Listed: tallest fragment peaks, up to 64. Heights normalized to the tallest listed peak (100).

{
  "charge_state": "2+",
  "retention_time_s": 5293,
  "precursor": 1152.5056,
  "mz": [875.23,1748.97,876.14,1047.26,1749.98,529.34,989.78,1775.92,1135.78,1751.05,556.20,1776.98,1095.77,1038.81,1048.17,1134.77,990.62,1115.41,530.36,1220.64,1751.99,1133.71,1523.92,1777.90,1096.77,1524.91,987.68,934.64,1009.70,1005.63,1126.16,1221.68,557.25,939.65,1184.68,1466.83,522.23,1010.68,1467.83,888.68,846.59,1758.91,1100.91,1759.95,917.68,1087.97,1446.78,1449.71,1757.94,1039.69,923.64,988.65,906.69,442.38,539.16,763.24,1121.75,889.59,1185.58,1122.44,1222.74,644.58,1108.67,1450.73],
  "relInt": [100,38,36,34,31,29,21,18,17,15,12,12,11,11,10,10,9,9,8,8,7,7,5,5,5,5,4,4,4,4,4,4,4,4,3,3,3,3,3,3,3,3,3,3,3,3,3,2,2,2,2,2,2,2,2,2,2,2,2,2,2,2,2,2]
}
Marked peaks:
529.34: y4
644.58: y5
846.59: y7
1009.70: y8
1466.83: y11
1523.92: y12
1748.97: y14
875.23: y14++
989.78: y16++
1047.26: y17++
1095.77: y18++
556.20: b5
1121.75: b10
1775.92: b15
1449.71: y11-NH3
539.16: b5-NH3
917.68: b9-H2O
1757.94: b15-H2O
530.36: y4 isotope
557.25: b5 isotope
1010.68: y8 isotope
1450.73: y11-NH3 isotope
1467.83: y11 isotope
1524.91: y12 isotope
1749.98: y14 isotope
1776.98: b15 isotope
Top hit: NPDNDPQGPWC[Propionamide]YTTDPEKR
P(correct): 0.70
Alternatives: another sequence or form - 0.30
Measured neutral mass: 2302.997 Da

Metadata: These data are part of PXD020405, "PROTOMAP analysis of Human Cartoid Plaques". Source organism: Homo sapiens. 100 µg protein extract separated on 10% SDS-PAGE; each lane cut into 22 bands, in-gel trypsin digestion; label-free LC-MS/MS on LTQ or LTQ Orbitrap Velos. The sample: material: carotid atherosclerotic plaque tissue; clinical group: carotid atherosclerosis; method: SDS-PAGE in-gel tryptic digest, label-free LC-MS/MS; fraction: gel band 5. Enzyme: trypsin. Fragmented using CID. Fragment masses are of low resolution, good to about 0.5 m/z.